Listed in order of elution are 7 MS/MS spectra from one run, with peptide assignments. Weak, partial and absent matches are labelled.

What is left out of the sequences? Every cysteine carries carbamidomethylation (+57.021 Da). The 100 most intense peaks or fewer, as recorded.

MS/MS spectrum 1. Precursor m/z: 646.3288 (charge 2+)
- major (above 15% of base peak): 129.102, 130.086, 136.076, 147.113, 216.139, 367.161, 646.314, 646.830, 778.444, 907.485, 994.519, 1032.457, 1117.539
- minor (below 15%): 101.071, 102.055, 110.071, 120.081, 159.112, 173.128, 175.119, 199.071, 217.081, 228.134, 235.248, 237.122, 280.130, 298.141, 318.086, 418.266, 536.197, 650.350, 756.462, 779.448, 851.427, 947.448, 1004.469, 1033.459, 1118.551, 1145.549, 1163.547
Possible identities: not identified
Neutral mass: 1290.643 Da

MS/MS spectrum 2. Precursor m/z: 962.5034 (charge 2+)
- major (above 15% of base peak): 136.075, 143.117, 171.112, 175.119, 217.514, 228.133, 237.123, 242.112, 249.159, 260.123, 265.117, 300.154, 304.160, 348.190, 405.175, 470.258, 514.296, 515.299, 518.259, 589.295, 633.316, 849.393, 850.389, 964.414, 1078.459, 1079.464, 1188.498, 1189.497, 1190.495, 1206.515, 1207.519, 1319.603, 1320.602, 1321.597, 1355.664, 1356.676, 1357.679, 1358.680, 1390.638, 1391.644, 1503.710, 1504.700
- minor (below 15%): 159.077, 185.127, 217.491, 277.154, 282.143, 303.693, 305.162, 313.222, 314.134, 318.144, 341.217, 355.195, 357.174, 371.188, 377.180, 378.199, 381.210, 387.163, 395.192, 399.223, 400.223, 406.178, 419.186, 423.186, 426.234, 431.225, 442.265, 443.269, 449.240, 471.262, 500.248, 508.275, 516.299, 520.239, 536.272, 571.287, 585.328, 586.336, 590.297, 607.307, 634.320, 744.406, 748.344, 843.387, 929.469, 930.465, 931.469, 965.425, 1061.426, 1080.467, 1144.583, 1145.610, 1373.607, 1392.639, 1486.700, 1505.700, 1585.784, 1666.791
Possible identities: unidentified
Neutral mass: 1922.992 Da

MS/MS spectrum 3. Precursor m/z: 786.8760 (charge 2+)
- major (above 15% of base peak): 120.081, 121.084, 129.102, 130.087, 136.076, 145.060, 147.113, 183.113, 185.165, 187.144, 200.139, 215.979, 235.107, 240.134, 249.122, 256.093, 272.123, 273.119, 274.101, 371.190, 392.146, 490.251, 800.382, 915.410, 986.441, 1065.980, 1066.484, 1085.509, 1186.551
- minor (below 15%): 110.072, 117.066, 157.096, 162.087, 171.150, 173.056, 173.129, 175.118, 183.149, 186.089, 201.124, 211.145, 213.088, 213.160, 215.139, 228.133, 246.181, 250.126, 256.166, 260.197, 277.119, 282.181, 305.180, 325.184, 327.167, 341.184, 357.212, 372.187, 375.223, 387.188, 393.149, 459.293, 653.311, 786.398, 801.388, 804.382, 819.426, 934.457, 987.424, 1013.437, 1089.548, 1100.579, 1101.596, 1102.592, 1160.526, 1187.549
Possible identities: no confident match
Neutral mass: 1571.737 Da

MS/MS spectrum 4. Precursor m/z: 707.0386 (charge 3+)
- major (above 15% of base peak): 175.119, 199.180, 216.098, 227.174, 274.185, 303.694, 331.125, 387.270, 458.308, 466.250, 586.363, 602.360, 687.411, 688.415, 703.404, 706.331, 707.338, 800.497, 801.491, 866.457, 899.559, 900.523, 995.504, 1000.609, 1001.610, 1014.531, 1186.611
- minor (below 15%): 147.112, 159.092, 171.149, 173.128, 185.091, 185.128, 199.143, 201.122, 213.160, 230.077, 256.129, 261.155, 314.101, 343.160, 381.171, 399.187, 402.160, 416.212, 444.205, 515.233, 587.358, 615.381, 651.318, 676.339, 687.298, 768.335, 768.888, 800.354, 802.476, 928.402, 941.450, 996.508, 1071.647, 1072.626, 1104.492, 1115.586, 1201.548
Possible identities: no reliable match
Neutral mass: 2118.094 Da

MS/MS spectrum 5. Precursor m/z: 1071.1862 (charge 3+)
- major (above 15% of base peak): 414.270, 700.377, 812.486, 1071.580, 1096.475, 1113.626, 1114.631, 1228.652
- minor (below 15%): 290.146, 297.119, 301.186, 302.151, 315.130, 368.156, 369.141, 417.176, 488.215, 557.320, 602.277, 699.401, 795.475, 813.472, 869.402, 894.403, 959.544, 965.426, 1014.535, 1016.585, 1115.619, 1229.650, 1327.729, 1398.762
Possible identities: no reliable match
Neutral mass: 3210.537 Da

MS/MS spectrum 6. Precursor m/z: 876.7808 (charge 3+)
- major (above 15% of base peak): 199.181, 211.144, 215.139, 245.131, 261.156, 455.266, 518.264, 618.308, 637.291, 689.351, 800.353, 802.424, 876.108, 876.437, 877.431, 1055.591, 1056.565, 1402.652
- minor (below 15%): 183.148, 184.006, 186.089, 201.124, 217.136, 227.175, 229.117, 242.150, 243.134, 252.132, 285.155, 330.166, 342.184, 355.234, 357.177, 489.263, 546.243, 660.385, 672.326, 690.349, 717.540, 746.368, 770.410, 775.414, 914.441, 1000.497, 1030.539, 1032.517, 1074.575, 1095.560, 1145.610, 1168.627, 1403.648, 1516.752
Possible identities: unknown
Neutral mass: 2627.321 Da

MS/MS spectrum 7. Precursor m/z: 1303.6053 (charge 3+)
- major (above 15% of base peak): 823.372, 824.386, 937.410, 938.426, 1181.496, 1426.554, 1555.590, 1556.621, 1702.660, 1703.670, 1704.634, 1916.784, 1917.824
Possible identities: {"TKEVNAESALKEVTDMFVTLFENMEDNPYMQER": 0.60}
Neutral mass: 3907.794 Da
Ion assignments: [(823.37, "y6"), (937.41, "y7"), (1181.50, "y9"), (1426.55, "y11"), (1555.59, "y12"), (1702.66, "y13"), (1916.78, "y15"), (1703.67, "y13 iso1")]

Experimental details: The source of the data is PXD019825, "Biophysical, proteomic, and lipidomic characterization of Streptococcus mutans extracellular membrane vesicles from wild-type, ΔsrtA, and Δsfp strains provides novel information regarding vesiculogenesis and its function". The sample was taken from Streptococcus mutans serotype C. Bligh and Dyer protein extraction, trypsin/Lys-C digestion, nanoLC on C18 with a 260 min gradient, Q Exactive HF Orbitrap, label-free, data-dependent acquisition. Sample details: material: cytoplasmic membrane; medium: Terleckyj defined medium; genotype: srtA deletion. Protein cleavage by trypsin. The spectra were recorded on Q Exactive HF.